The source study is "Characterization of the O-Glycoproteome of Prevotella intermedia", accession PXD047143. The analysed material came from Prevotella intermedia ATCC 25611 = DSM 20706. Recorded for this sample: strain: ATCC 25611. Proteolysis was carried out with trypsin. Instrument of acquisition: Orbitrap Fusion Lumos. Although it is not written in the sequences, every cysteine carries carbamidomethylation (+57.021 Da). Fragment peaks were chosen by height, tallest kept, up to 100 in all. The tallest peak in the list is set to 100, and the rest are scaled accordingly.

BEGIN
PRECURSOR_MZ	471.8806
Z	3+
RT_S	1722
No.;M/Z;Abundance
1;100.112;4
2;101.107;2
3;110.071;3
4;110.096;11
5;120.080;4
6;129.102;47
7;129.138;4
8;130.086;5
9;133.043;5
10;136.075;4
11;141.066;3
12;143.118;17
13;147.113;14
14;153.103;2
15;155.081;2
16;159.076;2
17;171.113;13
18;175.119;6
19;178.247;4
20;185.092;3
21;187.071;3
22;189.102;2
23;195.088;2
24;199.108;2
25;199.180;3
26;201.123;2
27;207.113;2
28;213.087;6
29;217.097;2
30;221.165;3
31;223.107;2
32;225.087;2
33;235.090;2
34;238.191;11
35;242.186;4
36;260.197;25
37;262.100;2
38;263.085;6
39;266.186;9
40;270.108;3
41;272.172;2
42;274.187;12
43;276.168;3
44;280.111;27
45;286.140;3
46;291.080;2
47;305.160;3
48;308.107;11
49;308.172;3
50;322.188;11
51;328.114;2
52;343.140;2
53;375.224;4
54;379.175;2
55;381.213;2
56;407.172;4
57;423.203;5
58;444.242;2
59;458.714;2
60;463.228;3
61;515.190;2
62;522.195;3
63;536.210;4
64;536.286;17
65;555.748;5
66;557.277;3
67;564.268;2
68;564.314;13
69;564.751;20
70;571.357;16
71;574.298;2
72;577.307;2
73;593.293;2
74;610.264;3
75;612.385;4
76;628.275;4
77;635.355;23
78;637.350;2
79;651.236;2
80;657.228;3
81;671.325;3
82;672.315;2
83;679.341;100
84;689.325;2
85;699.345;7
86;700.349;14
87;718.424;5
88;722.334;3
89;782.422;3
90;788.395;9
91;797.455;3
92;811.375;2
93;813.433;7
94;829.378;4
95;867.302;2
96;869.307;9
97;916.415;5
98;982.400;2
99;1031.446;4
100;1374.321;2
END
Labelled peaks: y1 +K 147.113, y2 +L 260.197, y3 +D 375.224, y4 +W(+31.99) 593.293, y5 +E 722.334, y7 +GH 916.415, y7^2 458.714, y8 +D 1031.446, y9^2 +P 564.751, b2 +VA 171.113, b3 +D 286.140, y1-H2O 129.102, y1-NH3 130.086, y2-H2O 242.186, y9-H2O^2 555.748, b2-H2O 153.103, a2 143.118, imm(K) 101.107, imm(H) 110.071
Call: VADPDGHEW(+31.99)DLK
Assignment confidence: 0.90
Not ruled out: nothing close
Modified residues: dioxidation on W9 | Precursor error: -0.6 ppm | Bonds covered: 9 of 11 | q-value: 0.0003 | Order taken from the database: V1-A2, G6-H7